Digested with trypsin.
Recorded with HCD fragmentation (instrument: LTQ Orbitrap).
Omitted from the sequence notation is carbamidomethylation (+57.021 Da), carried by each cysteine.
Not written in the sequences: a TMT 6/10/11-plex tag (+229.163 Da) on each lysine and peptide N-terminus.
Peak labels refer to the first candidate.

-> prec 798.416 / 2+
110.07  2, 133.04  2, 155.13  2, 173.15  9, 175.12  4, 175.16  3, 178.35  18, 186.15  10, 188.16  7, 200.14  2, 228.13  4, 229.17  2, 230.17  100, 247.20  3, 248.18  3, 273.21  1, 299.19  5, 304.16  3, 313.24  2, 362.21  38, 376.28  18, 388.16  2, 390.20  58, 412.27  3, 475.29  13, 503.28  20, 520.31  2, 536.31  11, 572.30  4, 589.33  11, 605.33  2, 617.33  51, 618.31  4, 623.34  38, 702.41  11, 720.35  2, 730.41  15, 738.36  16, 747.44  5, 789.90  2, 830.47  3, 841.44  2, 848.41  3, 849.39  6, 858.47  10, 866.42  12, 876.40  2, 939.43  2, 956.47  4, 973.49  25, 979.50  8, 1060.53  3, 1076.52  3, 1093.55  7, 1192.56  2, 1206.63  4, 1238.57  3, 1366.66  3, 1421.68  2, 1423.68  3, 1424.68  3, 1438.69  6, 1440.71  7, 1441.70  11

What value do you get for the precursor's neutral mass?
1594.817 Da, the result of (m/z minus 1.00728) times 2.

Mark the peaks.
376.28: y1+
536.31: y2+
623.34: y3+
738.36: y4+
866.42: y5+
979.50: y6+
1093.55: y7+
1206.63: y8+
390.20: b1+
503.28: b2+
617.33: b3+
730.41: b4+
858.47: b5+
973.49: b6+
1060.53: b7+
605.33: y3-H2O+
720.35: y4-H2O+
848.41: y5-H2O+
849.39: y5-NH3+
1076.52: y7-NH3+
841.44: b5-NH3+
956.47: b6-NH3+
362.21: a1+
475.29: a2+
589.33: a3+
702.41: a4+
830.47: a5+
789.90: precursor-NH3++
200.14: LN-CO internal
228.13: LN internal
133.04: C(cam) immonium
230.17: intact tag

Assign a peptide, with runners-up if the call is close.
CLNLQDSCK
Reliability: near certain

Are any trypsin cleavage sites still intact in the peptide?
No missed sites.

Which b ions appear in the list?
b1, b2, b3, b4, b5, b6 and b7.

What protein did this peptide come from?
GDNF family receptor alpha-1 (GFRA1, P56159, Homo sapiens), residues 243 to 251; the same sequence is also encoded elsewhere (other genes: 1).